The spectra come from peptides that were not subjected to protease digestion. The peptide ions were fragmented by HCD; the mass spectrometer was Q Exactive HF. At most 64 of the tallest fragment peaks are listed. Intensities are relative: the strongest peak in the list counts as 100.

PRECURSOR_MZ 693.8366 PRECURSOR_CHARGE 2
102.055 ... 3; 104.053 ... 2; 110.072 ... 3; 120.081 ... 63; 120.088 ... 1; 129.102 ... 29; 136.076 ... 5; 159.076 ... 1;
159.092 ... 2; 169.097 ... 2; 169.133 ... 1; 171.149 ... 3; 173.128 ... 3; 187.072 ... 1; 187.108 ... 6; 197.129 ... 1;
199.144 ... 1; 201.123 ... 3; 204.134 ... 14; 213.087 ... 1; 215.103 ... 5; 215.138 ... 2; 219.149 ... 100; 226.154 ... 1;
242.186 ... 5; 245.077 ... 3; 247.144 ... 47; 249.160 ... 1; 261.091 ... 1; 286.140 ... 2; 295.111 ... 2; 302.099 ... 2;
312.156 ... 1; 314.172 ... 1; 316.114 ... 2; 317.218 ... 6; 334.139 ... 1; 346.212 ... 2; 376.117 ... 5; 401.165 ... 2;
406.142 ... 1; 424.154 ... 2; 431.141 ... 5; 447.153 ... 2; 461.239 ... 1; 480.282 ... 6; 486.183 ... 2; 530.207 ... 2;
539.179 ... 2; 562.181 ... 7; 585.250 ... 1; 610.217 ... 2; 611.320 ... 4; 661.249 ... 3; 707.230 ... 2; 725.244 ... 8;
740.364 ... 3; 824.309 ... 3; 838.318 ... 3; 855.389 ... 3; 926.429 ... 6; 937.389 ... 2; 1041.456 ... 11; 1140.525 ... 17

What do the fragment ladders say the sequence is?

The uncharged mass of the precursor at m/z 693.8366 (2+) is 1385.659 Da.

y ions read from the C-terminal end; the starting point is water plus a proton (19.018):
y2 204.134: +185.116 = a gap (could be G + K, in either order)
y3 317.218: +113.084 = L/I
y4 480.282: +163.064 = Y
y5 611.320: +131.038 = M
y6 740.364: +129.044 = E
y7 855.389: +115.025 = D
y8 926.429: +71.040 = A
y9 1041.456: +115.027 = D
y10 1140.525: +99.069 = V
Intact peptide (MH+) less the final y ion: 246.14 = a gap (could be F + V, in either order)

With a proton (1.007) as the starting point, the b ladder from the N-terminus reads:
b2 247.144: +246.137 = a gap (could be F + V, in either order)
b3 346.212: +99.068 = V
b4 461.239: +115.027 = D

That gives [246.137 Da]VDADEMYL[185.116 Da]; these steps do not settle the rest. Read L as L or I.

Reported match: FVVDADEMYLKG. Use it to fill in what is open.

Gap 246.137 -> FV (246.137)
Gap 185.116 -> KG (185.116)
Its calculated mass is 1385.654 Da, and the precursor gives 1385.659.

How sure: 99%
What each peak is: Imm-E at 102.055; Imm-M at 104.053; Imm-F at 120.081; Imm-Y at 136.076; int(DA-CO) at 159.076; int(VV-CO) at 171.149; int(DA) at 187.072; y_2-NH3+ at 187.108; int(VV) at 199.144; y_2+ at 204.134; int(VD) at 215.103; a_2+ at 219.149; int(LK) at 242.186; int(DE) at 245.077; b_2+ at 247.144; int(EM) at 261.091; int(VDA) at 286.140; int(MY) at 295.111; int(DAD) at 302.099; int(VVD) at 314.172; int(ADE) at 316.114; y_3+ at 317.218; b_3+ at 346.212; int(DEM) at 376.117; int(VDAD) at 401.165; int(EMY-H2O) at 406.142; int(EMY) at 424.154; int(DADE) at 431.141; int(ADEM) at 447.153; b_4+ at 461.239; y_4+ at 480.282; int(DEMY) at 539.179; y_5+ at 611.320; y_6+ at 740.364; y_7+ at 855.389; y_8+ at 926.429; y_9+ at 1041.456; y_10+ at 1140.525